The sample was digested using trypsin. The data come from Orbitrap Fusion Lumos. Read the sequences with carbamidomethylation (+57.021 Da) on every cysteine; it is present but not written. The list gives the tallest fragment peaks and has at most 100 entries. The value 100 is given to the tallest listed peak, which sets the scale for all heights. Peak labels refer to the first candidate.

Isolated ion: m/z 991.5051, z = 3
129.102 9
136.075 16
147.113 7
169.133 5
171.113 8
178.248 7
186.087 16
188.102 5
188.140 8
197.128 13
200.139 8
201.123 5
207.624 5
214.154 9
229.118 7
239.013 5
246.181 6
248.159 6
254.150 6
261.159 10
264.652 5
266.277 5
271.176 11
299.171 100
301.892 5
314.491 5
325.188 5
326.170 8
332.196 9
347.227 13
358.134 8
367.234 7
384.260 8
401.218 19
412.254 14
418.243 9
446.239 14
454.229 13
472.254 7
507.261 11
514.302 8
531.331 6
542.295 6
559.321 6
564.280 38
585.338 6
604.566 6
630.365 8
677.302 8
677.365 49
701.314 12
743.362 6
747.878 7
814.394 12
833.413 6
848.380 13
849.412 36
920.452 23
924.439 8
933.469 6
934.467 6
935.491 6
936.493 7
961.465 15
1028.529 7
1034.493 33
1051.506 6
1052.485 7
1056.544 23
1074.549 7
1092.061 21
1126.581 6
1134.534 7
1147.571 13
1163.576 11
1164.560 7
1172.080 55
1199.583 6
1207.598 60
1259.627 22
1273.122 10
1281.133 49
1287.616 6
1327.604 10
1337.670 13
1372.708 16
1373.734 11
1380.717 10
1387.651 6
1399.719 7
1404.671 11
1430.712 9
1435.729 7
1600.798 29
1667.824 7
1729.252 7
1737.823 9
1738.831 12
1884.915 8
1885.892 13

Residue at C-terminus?
Lysine (K)

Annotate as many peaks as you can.
| m/z | ion |
|---|---|
| 147.113 | y1 |
| 246.181 | y2 |
| 347.227 | y3 |
| 507.261 | y4 |
| 564.280 | y5 |
| 677.365 | y6 |
| 849.412 | y8 |
| 920.452 | y9 |
| 1034.493 | y10 |
| 1147.571 | y11 |
| 1404.671 | y13 |
| 1600.798 | y15 |
| 935.491 | y17++ |
| 1056.544 | y20++ |
| 1092.061 | y21++ |
| 1172.080 | y22++ |
| 1207.598 | y23++ |
| 1281.133 | y24++ |
| 1337.670 | y25++ |
| 171.113 | b2 |
| 299.171 | b3 |
| 412.254 | b4 |
| 559.321 | b5 |
| 630.365 | b6 |
| 1259.627 | b12 |
| 1372.708 | b13 |
| 129.102 | y1-H2O |
| 1387.651 | y13-NH3 |
| 1163.576 | y22-NH3++ |
| 542.295 | b5-NH3 |
| 271.176 | a3 |
| 384.260 | a4 |
| 531.331 | a5 |
| 169.133 | PV-CO internal |
| 186.087 | GQ internal |
| 197.128 | PV internal |
| 201.123 | TV internal |
| 229.118 | VE internal |
| 261.159 | LF internal |
| 326.170 | PVE internal |
| 332.196 | LFA internal |
| 358.134 | NAGD internal |
| 446.239 | GQLF internal |
| 454.229 | PVEQ internal |

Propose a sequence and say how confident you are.
1) IGQLFACAGANRIPVEQLNAGDIGCTVK (99%)

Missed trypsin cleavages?
1 missed: after R12.

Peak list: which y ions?
y1, y2, y3, y4, y5, y6, y8, y9, y10, y11, y13, y15, y17, y20, y21, y22, y23, y24 and y25.

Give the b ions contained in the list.
b2, b3, b4, b5, b6, b12 and b13.

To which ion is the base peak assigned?
The ion observed at m/z 299.171 is b3. It represents the first 3 residues (IGQ), charge 1+.